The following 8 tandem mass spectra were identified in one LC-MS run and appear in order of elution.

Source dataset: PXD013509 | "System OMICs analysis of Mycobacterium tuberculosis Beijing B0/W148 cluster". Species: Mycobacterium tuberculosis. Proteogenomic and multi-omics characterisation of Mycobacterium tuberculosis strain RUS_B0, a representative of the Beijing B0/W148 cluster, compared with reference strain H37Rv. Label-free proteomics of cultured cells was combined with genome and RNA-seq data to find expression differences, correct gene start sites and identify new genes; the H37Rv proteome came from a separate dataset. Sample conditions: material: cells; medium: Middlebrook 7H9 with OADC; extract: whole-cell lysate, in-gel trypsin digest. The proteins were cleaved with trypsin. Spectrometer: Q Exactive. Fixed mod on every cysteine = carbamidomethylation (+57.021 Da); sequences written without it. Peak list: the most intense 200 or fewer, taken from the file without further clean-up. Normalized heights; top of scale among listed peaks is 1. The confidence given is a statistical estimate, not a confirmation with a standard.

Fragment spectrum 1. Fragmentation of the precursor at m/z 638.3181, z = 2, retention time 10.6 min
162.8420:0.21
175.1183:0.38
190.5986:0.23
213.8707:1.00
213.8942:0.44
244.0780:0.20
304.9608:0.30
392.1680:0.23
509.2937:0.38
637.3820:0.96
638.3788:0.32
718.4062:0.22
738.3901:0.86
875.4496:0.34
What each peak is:
m/z 175.1183: y(1) +R
m/z 738.3901: y(7)
m/z 875.4496: y(8) +H
Peptide call: GQGASHGAQAVHR (confidence 90%)
Chemical formula: C51H82N22O17
Error: -0.9 ppm
Measured neutral mass: 1274.622 Da

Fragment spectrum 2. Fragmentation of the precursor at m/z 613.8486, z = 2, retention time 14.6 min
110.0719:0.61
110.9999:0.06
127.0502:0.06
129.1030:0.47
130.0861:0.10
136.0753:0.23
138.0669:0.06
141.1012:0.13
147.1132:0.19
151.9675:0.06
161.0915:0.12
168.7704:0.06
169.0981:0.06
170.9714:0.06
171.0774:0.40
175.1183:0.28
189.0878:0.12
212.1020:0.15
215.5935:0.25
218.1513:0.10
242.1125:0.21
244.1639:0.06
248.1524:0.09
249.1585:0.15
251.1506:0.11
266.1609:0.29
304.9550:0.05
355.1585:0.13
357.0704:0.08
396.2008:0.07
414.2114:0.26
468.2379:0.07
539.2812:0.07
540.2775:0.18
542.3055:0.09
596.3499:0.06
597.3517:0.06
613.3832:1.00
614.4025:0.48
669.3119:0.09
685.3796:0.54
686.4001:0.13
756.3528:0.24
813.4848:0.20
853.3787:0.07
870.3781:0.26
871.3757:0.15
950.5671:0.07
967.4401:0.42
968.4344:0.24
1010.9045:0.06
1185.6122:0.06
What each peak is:
m/z 147.1132: y(1) +K
m/z 218.1513: y(2) +A
m/z 685.3796: y(6)
m/z 813.4848: y(7) +K
m/z 414.2114: b(3) +YLH
m/z 542.3055: b(4) +K
m/z 129.1030: y(1)-H2O
m/z 130.0861: y(1)-NH3
m/z 396.2008: b(3)-H2O
m/z 249.1585: a(2)
m/z 355.1585: PEQ internal
m/z 539.2812: PEQLA internal
m/z 110.0719: Imm-H
m/z 136.0753: Imm-Y
Peptide call: YLHKPEQLAK (confidence 90%)
Chemical formula: C57H91N15O15
Error: +0.6 ppm
Measured neutral mass: 1225.683 Da

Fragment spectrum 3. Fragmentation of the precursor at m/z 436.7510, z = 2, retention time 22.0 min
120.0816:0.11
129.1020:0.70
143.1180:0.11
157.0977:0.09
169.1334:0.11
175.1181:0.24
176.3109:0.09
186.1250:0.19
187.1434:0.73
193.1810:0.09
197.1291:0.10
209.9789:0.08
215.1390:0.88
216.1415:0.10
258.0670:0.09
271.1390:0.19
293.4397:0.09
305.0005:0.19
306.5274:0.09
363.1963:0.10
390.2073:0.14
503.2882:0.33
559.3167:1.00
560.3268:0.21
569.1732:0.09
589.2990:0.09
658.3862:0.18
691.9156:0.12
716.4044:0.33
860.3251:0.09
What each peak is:
m/z 175.1181: y(1) +R
m/z 390.2073: y(3) +NT
m/z 503.2882: y(4) +L
m/z 716.4044: y(6) +NV
m/z 157.0977: b(2) +GV
m/z 271.1390: b(3) +N
m/z 129.1020: a(2)
Peptide call: GVNVLNTR (confidence 99%)
Chemical formula: C36H65N13O12
Error: -0.1 ppm
Measured neutral mass: 871.487 Da

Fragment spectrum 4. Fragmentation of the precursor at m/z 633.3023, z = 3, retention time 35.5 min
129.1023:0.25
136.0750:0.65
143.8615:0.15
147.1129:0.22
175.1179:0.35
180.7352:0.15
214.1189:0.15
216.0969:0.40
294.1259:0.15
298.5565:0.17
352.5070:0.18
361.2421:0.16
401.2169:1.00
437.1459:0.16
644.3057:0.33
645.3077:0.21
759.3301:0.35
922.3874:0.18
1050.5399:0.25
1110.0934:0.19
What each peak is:
m/z 175.1179: y(1) +R
m/z 401.2169: y(3) +PE
m/z 644.3057: y(6) +GAD
m/z 759.3301: y(7) +D
m/z 922.3874: y(8) +Y
m/z 214.1189: b(2) +VN
m/z 136.0750: Imm-Y
m/z 645.3077: y(6) isotope
Peptide call: VNFKDGTLTYDGADPER (confidence 90%)
Chemical formula: C82H124N22O30
Error: -0.2 ppm
Measured neutral mass: 1896.885 Da

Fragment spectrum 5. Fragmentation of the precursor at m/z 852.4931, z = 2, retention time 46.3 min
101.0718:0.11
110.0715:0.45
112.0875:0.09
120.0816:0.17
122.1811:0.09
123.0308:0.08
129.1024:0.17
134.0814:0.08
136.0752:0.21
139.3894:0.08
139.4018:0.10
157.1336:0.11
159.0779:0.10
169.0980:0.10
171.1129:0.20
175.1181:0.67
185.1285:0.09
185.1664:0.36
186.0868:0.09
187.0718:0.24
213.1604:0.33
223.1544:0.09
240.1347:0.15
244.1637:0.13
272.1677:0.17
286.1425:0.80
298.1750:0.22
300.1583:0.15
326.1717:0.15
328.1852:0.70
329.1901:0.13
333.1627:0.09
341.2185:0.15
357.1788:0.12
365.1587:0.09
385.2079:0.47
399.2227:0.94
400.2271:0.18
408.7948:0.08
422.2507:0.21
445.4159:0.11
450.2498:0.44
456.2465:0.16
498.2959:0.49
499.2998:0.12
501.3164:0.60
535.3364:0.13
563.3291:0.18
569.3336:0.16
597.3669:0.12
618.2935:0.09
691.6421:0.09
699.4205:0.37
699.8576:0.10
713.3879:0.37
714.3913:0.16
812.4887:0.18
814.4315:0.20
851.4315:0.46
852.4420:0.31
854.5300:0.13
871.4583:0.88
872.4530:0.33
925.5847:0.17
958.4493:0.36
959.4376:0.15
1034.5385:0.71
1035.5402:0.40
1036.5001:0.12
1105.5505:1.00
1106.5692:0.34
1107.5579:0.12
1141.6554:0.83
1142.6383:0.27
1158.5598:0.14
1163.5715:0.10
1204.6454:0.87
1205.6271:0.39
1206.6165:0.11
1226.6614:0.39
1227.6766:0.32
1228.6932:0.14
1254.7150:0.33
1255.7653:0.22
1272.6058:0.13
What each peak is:
m/z 175.1181: y(1) +R
m/z 699.4205: y(7)
m/z 812.4887: y(8) +I
m/z 925.5847: y(9) +L
m/z 1141.6554: y(11) +SE
m/z 185.1285: b(2) +IA
m/z 450.2498: b(4) +QH
m/z 563.3291: b(5) +I
m/z 157.1336: a(2)
m/z 422.2507: a(4)
m/z 535.3364: a(5)
m/z 101.0718: Imm-Q
m/z 110.0715: Imm-H
m/z 112.0875: Imm-R-NH3
Peptide call: IAQHISELIGGTPLVR (confidence 90%)
Chemical formula: C76H130N22O22
Error: -0.8 ppm
Measured neutral mass: 1702.972 Da

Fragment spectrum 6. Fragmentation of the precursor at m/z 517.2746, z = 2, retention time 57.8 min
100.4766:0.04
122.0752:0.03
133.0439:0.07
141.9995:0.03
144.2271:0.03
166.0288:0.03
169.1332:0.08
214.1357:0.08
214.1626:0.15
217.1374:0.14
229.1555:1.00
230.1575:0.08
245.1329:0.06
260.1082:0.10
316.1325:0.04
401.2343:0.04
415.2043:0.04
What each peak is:
m/z 229.1555: y(2) +PI
m/z 245.1329: b(2) +IM
m/z 217.1374: a(2)
m/z 260.1082: VC internal
m/z 133.0439: Imm-C(cam)
m/z 230.1575: y(2) isotope
Peptide call: IMTTVCVPI (confidence 90%)
Chemical formula: C45H80N10O13S2
Error: -0.1 ppm
Measured neutral mass: 1032.535 Da

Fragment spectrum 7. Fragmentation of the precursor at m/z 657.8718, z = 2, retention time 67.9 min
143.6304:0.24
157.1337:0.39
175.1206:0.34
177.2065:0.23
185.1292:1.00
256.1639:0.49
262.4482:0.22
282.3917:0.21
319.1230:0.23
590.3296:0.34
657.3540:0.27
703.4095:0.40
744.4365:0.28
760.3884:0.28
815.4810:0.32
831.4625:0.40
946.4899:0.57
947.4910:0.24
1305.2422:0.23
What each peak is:
m/z 175.1206: y(1) +R
m/z 590.3296: y(5)
m/z 703.4095: y(6) +L
m/z 831.4625: y(7) +Q
m/z 946.4899: y(8) +D
m/z 185.1292: b(2) +LA
m/z 256.1639: b(3) +A
m/z 157.1337: a(2)
m/z 947.4910: y(8) isotope
Peptide call: LAALDQLSTNLR (confidence 99%)
Chemical formula: C56H99N17O19
Error: -1.0 ppm
Measured neutral mass: 1313.729 Da

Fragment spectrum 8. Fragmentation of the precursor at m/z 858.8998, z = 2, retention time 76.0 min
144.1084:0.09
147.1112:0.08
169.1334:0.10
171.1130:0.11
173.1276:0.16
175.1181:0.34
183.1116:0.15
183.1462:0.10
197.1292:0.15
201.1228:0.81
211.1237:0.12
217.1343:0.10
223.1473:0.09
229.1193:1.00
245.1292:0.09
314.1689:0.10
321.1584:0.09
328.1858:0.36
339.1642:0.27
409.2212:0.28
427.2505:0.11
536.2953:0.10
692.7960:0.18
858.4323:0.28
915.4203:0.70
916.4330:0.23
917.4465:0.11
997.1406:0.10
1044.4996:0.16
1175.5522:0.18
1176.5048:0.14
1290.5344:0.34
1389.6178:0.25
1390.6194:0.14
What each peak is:
m/z 175.1181: y(1) +R
m/z 409.2212: y(3) +AY
m/z 915.4203: y(7)
m/z 1290.5344: y(10) +DME
m/z 1389.6178: y(11) +V
m/z 229.1193: b(2) +DL
m/z 328.1858: b(3) +V
m/z 427.2505: b(4) +V
m/z 321.1584: y(2)-NH3
m/z 1175.5522: b(10)-H2O
m/z 201.1228: a(2)
m/z 217.1343: PF-CO internal
m/z 245.1292: PF internal
m/z 314.1689: VVD internal
m/z 1390.6194: y(11) isotope
Peptide call: DLVVDMEPFFDAYR (confidence 90%)
Chemical formula: C79H113N17O24S
Error: -0.9 ppm
Measured neutral mass: 1715.785 Da